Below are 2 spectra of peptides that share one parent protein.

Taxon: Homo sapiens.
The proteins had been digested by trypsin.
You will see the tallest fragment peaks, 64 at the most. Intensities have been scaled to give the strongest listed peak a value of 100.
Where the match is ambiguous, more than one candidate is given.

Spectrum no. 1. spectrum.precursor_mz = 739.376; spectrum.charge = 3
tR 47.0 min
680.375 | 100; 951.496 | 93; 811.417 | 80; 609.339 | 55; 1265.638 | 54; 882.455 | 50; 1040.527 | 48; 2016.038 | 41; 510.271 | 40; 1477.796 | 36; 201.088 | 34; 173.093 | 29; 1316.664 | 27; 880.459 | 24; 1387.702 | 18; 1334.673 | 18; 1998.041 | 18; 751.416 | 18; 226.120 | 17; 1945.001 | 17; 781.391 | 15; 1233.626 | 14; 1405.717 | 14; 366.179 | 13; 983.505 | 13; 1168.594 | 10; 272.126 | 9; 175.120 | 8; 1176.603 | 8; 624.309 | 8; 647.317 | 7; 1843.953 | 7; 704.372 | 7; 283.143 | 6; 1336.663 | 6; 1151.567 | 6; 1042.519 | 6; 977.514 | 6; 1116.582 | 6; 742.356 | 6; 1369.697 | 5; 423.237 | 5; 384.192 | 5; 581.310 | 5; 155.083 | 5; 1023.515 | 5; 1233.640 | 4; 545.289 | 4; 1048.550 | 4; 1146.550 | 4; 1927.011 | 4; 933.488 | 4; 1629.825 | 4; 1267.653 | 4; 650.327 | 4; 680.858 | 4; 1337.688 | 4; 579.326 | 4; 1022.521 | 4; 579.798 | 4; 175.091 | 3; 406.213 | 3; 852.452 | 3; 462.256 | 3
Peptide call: AEATTLH[+57.0215]VAPQGTAMAVSTFR 90%
Fragment annotation:
680.375 | 100 (y6); 951.496 | 93 (b9); 811.417 | 80 (y7); 609.339 | 55 (y5); 1265.638 | 54 (y12); 882.455 | 50 (y8); 1040.527 | 48 (y10); 2016.038 | 41 (y19); 510.271 | 40 (y4); 1477.796 | 36 (?); 201.088 | 34 (b2); 173.093 | 29 (a2); 1316.664 | 27 (b13-H2O); 880.459 | 24 (b8); 1387.702 | 18 (b14-H2O); 1334.673 | 18 (b13); 1998.041 | 18 (y19-H2O); 751.416 | 18 (?); 226.120 | 17 (internal-PQ); 1945.001 | 17 (y18); 781.391 | 15 (b7); 1233.626 | 14 (b12); 1405.717 | 14 (b14); 366.179 | 13 (?); 983.505 | 13 (y9); 1168.594 | 10 (y11); 272.126 | 9 (b3); 175.120 | 8 (y1); 1176.603 | 8 (b11); 624.309 | 8 (?); 647.317 | 7 (?); 1843.953 | 7 (y17); 704.372 | 7 (?); 283.143 | 6 (internal-PQG); 1336.663 | 6 (y13); 1151.567 | 6 (y11-NH3); 1042.519 | 6 (?); 977.514 | 6 (?); 1116.582 | 6 (?); 742.356 | 6 (?); 1369.697 | 5 (?); 423.237 | 5 (y3); 384.192 | 5 (internal-PQGT); 581.310 | 5 (?); 155.083 | 5 (?); 1023.515 | 5 (?); 1233.640 | 4 (?); 545.289 | 4 (?); 1048.550 | 4 (b10); 1146.550 | 4 (?); 1927.011 | 4 (y18-H2O); 933.488 | 4 (b9-H2O); 1629.825 | 4 (y15); 1267.653 | 4 (?); 650.327 | 4 (?); 680.858 | 4 (?); 1337.688 | 4 (?); 579.326 | 4 (?); 1022.521 | 4 (y10-H2O); 579.798 | 4 (b11-H2O++); 175.091 | 3 (?); 406.213 | 3 (y7++); 852.452 | 3 (?); 462.256 | 3 (?)

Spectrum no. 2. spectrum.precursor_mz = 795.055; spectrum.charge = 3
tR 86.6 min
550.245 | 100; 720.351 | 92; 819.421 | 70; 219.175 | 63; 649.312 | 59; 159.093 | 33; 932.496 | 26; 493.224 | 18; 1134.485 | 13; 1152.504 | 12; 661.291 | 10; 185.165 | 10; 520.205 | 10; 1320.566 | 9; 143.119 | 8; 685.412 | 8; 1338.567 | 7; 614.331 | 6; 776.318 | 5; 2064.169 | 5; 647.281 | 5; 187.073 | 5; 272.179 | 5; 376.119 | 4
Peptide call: AN[+0.9840]FDAQQFAGTWLLVAVGSAC[+57.0215]R 95%
Fragment annotation:
550.245 | 100 (y5); 720.351 | 92 (y7); 819.421 | 70 (y8); 219.175 | 63 (?); 649.312 | 59 (y6); 159.093 | 33 (imm W); 932.496 | 26 (y9); 493.224 | 18 (y4); 1134.485 | 13 (b11-H2O); 1152.504 | 12 (b11); 661.291 | 10 (?); 185.165 | 10 (?); 520.205 | 10 (b5); 1320.566 | 9 (b12-H2O); 143.119 | 8 (?); 685.412 | 8 (?); 1338.567 | 7 (b12); 614.331 | 6 (?); 776.318 | 5 (b7); 2064.169 | 5 (?); 647.281 | 5 (?); 187.073 | 5 (b2); 272.179 | 5 (?); 376.119 | 4 (?)

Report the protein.
Complement component C8 gamma chain (C8G, P07360).

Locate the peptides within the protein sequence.
ANFDAQQFAGTWLLVAVGSACR (40-61), AEATTLHVAPQGTAMAVSTFR (70-90).

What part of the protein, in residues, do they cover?
43 of the 202 residues, or 21%.